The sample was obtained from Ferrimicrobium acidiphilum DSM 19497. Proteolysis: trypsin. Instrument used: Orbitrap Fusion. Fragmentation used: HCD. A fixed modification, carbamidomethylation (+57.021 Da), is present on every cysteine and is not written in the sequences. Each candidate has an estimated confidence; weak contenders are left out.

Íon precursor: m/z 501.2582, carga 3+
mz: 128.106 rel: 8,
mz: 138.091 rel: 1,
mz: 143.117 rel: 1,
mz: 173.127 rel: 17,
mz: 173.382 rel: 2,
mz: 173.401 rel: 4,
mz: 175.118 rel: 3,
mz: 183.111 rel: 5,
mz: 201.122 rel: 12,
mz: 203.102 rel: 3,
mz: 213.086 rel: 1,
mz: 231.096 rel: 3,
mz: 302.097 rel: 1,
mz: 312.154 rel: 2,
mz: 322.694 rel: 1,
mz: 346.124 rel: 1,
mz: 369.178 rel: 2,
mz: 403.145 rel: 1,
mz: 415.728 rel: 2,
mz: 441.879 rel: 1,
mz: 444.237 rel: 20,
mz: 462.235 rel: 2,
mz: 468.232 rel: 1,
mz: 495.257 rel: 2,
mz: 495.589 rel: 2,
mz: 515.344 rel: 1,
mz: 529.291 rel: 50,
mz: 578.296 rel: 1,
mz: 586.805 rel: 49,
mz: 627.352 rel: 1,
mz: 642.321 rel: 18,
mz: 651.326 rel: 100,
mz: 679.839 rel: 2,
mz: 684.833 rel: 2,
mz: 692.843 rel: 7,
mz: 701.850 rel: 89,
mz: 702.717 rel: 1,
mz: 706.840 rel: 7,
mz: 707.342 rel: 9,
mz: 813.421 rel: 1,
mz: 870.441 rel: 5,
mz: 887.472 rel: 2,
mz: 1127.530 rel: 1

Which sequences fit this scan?
VTEDGIGGEEALRR (prob. 0.99)

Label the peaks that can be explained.
173.127: a2+ | 175.118: y1+ | 183.111: b2-H2O+ | 201.122: b2+ | 203.102: int. TE-CO | 213.086: int. TE-H2O | 231.096: int. TE | 302.097: int. EDG | 312.154: b3-H2O+ | 322.694: y5++ | 346.124: int. TED | 403.145: int. TEDG | 415.728: y7++ | 444.237: y8++ | 468.232: y13+++ | 495.257: precursor-H2O+++ | 495.589: precursor-NH3+++ | 515.344: y4+ | 529.291: y10++ | 578.296: y11-NH3++ | 586.805: y11++ | 627.352: y5-NH3+ | 642.321: y12-H2O++ | 651.326: y12++ | 692.843: y13-H2O++ | 701.850: y13++ | 813.421: y7-NH3+ | 870.441: y8-NH3+ | 887.472: y8+